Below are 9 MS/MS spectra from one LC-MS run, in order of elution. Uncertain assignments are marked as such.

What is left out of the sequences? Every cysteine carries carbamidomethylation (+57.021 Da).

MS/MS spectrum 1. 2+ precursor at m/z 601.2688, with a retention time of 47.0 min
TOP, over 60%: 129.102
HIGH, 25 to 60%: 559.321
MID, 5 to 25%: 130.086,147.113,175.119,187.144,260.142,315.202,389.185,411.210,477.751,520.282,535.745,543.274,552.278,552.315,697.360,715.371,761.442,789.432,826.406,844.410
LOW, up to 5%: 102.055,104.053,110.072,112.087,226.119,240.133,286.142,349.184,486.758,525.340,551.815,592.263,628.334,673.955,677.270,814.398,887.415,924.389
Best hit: MKESS(+79.97)PLSSR
Est. probability: 0.90
Alternatives: MKES(+79.97)SPLSSR (0.10)
Theoretical neutral mass: 1200.5210 Da
Precursor mass error: +1.7 ppm
Measured neutral mass: 1200.523 Da
Fragment assignments (top candidate): {"102.06": "imm E", "104.05": "imm M", "112.09": "imm R-NH3", "175.12": "y1", "260.14": "b2", "349.18": "y3", "389.19": "b3", "486.76": "y9-H3PO4²⁺", "535.75": "y9²⁺", "552.28": "precursor-H3PO4²⁺", "559.32": "y5", "592.26": "precursor-H2O²⁺", "628.33": "y6-H3PO4", "715.37": "y7-H3PO4", "844.41": "y8-H3PO4", "924.39": "y8-H2O"}

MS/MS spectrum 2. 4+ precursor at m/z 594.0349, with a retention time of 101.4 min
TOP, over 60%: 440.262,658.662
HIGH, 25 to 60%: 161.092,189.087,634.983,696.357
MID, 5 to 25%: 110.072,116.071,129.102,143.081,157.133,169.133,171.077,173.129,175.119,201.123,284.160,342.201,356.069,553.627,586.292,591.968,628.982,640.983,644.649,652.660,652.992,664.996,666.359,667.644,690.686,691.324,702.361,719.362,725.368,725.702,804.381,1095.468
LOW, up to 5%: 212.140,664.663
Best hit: TSLAEDSCLGRHS(+79.97)PVPRPASR
Est. probability: 0.50
Alternatives: TSLAEDS(+79.97)CLGRHSPVPRPASR (0.35)
Measured neutral mass: 2372.110 Da
Fragment assignments (top candidate): {"110.07": "imm H", "161.09": "a2", "171.08": "b2-H2O", "175.12": "y1", "189.09": "b2", "284.16": "b3-H2O", "342.20": "y6²⁺", "440.26": "y8²⁺", "586.29": "y15³⁺", "667.64": "y17³⁺", "691.32": "y18³⁺"}

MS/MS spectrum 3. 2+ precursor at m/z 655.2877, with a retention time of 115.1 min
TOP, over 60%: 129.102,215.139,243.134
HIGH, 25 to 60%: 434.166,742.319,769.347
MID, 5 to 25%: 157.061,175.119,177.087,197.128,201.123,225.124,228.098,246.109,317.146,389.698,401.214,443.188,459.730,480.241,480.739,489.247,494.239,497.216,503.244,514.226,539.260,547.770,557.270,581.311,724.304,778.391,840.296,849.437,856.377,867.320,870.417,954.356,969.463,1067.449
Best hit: LEISPDSS(+79.97)PER
Est. probability: 0.75
Alternatives: LEISPDS(+79.97)SPER (0.20)
Measured neutral mass: 1308.561 Da
Fragment assignments (top candidate): {"175.12": "y1", "201.12": "int. IS", "215.14": "a2", "225.12": "b2-H2O", "243.13": "b2", "401.21": "y3", "434.17": "y7²⁺", "557.27": "y5-H3PO4", "769.35": "y7-H3PO4", "856.38": "y8-H3PO4", "867.32": "y7", "954.36": "y8", "969.46": "y9-H3PO4", "1067.45": "y9"}

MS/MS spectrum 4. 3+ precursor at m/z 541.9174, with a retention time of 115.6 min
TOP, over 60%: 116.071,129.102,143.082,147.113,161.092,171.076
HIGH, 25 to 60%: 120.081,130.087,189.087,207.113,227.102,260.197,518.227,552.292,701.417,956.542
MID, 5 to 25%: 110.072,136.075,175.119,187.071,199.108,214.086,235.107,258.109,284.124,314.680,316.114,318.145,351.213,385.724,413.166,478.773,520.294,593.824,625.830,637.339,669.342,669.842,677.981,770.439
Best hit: STSFM(+15.99)SVS(+79.97)PSKEIK
Est. probability: 0.98
Theoretical neutral mass: 1622.7263 Da
Precursor mass error: +2.5 ppm
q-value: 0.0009
Measured neutral mass: 1622.730 Da
Fragment assignments: {"120.08": "imm F", "129.10": "y1-H2O", "130.09": "y1-NH3", "147.11": "y1", "161.09": "a2", "171.08": "b2-H2O", "189.09": "b2", "207.11": "int. SF-CO", "235.11": "int. SF", "258.11": "b3-H2O", "260.20": "y2", "351.21": "y6²⁺", "385.72": "y7-H3PO4²⁺", "478.77": "y9-H3PO4²⁺", "552.29": "y10-H3PO4²⁺", "625.83": "y11-H3PO4²⁺", "669.34": "y12-H3PO4²⁺", "669.84": "y12-H3PO4²⁺ iso1", "701.42": "y6", "770.44": "y7-H3PO4", "956.54": "y9-H3PO4"}

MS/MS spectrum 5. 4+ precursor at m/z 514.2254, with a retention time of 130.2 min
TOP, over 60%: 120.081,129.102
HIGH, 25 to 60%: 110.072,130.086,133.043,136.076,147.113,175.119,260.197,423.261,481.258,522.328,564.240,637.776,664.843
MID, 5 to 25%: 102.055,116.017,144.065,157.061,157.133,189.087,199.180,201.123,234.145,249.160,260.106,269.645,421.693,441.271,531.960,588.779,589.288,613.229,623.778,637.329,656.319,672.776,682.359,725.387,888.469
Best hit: S(+79.97)RSRS(+79.97)PHEAGFCVYLK
Est. probability: 0.45
Alternatives: SRS(+79.97)RS(+79.97)PHEAGFCVYLK (0.30); S(+79.97)RS(+79.97)RSPHEAGFCVYLK (0.10)
Measured neutral mass: 2052.872 Da
Fragment assignments (top candidate): {"102.06": "imm E", "110.07": "imm H", "120.08": "imm F", "129.10": "y1-H2O", "130.09": "y1-NH3", "133.04": "imm C(cam)", "136.08": "imm Y", "147.11": "y1", "260.11": "int. CV", "260.20": "y2", "423.26": "y3", "522.33": "y4", "564.24": "b10-H3PO4²⁺", "613.23": "b10²⁺", "637.78": "b11-H3PO4²⁺", "682.36": "y5"}

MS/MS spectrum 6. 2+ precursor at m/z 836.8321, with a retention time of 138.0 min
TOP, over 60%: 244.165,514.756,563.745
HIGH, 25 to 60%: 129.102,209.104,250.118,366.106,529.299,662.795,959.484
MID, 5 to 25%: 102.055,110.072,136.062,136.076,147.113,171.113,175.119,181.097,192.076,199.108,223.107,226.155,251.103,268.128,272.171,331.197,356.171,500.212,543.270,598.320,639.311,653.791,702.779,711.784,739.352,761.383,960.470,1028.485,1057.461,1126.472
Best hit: YSPTS(+79.97)PTYS(+79.97)PTSPK
Est. probability: 0.98
Theoretical neutral mass: 1671.6471 Da
Precursor mass error: +1.6 ppm
Measured neutral mass: 1671.650 Da
Fragment assignments: {"129.10": "y1-H2O", "136.08": "imm Y", "147.11": "y1", "171.11": "int. PT-CO", "181.10": "int. PT-H2O", "199.11": "int. PT", "223.11": "a2", "226.16": "y2-H2O", "244.17": "y2", "251.10": "b2", "331.20": "y3", "366.11": "int. PTS(+79.97)", "529.30": "y5", "563.75": "y10-H3PO4²⁺", "598.32": "y6-H3PO4", "662.80": "y12-H3PO4²⁺", "702.78": "y12-H2O²⁺", "711.78": "y12²⁺", "761.38": "y7-H3PO4", "959.48": "y9-H3PO4", "1057.46": "y9", "1126.47": "y10-H3PO4"}

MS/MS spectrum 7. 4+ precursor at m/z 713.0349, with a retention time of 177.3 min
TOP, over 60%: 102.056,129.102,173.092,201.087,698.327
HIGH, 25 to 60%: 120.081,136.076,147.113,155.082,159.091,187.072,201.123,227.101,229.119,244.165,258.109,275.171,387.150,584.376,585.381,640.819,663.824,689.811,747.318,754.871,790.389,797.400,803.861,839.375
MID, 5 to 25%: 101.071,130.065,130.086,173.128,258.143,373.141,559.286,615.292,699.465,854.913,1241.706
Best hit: AEGEWEDQEALDYFS(+79.97)DKES(+79.97)GKQK
Est. probability: 0.30
Alternatives: AEGEWEDQEALDY(+79.97)FS(+79.97)DKESGKQK (0.30); AEGEWEDQEALDY(+79.97)FSDKES(+79.97)GKQK (0.30)
Measured neutral mass: 2848.110 Da
Fragment assignments (top candidate): {"101.07": "imm Q", "102.06": "imm E", "120.08": "imm F", "129.10": "y1-H2O", "130.09": "y1-NH3", "136.08": "imm Y", "147.11": "y1", "159.09": "imm W", "173.09": "a2", "201.09": "b2", "258.11": "b3", "258.14": "y2-NH3", "275.17": "y2", "387.15": "b4", "689.81": "y11-H3PO4²⁺", "747.32": "y12-H3PO4²⁺", "803.86": "y13-H3PO4²⁺", "839.38": "y14-H3PO4²⁺"}

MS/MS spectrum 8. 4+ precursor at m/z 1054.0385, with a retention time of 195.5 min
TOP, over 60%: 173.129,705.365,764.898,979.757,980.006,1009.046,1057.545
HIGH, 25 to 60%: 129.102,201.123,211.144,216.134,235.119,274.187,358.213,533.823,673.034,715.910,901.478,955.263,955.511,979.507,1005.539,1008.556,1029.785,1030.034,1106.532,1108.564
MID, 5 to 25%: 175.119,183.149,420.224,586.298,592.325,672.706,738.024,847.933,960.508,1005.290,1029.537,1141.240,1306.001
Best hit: TVPLFPHPPVPSLSTSESKPPPQPS(+79.97)PPTS(+79.97)PVRTPLEVR
Est. probability: 0.80
Alternatives: TVPLFPHPPVPSLSTSESKPPPQPS(+79.97)PPT(+79.97)SPVRTPLEVR (0.10)
Measured neutral mass: 4212.125 Da
Fragment assignments (top candidate): {"173.13": "a2", "175.12": "y1", "201.12": "b2", "274.19": "y2", "358.21": "int. PLF", "420.22": "int. PPPQ", "533.82": "y9²⁺", "592.33": "int. PLFPH", "715.91": "y13-H3PO4²⁺", "738.02": "y19³⁺", "764.90": "y13²⁺", "847.93": "y15-H3PO4²⁺", "1029.54": "precursor-H3PO4⁴⁺", "1029.79": "precursor-H3PO4⁴⁺ iso1", "1030.03": "precursor-H3PO4⁴⁺ iso2", "1057.55": "y19-H3PO4²⁺", "1106.53": "y19²⁺", "1141.24": "y31³⁺"}

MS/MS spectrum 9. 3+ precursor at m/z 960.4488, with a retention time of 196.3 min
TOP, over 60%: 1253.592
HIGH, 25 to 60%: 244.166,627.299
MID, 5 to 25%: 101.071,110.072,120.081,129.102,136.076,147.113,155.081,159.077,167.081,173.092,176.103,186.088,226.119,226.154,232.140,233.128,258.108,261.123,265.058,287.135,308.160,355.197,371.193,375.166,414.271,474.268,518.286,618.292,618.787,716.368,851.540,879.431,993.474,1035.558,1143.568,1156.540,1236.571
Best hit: TSSISGPLS(+79.97)PAYTGQVPYNYNQLEGR
Est. probability: 0.50
Alternatives: TS(+79.97)SISGPLSPAYTGQVPYNYNQLEGR (0.10); TSS(+79.97)ISGPLSPAYTGQVPYNYNQLEGR (0.10); TSSIS(+79.97)GPLSPAYTGQVPYNYNQLEGR (0.05)
Measured neutral mass: 2878.325 Da
Fragment assignments (top candidate): {"101.07": "imm Q", "136.08": "imm Y", "155.08": "int. GP", "159.08": "int. TG", "186.09": "int. GQ", "232.14": "y2", "233.13": "int. PY-CO", "258.11": "b3-H2O", "261.12": "int. PY", "265.06": "int. S(+79.97)P", "287.14": "int. TGQ", "355.20": "int. ISGP", "371.19": "b4-H2O", "375.17": "int. PYN", "474.27": "y4", "618.29": "y10-H2O²⁺", "618.79": "y10-NH3²⁺", "627.30": "y10²⁺", "716.37": "y6", "879.43": "y7", "993.47": "y8", "1143.57": "b12-H3PO4", "1156.54": "y9", "1236.57": "y10-NH3", "1253.59": "y10"}

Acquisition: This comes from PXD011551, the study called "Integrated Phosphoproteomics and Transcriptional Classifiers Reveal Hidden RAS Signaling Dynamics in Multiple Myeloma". Taxonomy: Homo sapiens. Recorded for this sample: health: multiple myeloma; strain: MM.1S; extract: phosphopeptide enrichment (Fe3+-IMAC). Protease used: trypsin. Instrument used: Q Exactive Plus. Fragmentation used: HCD.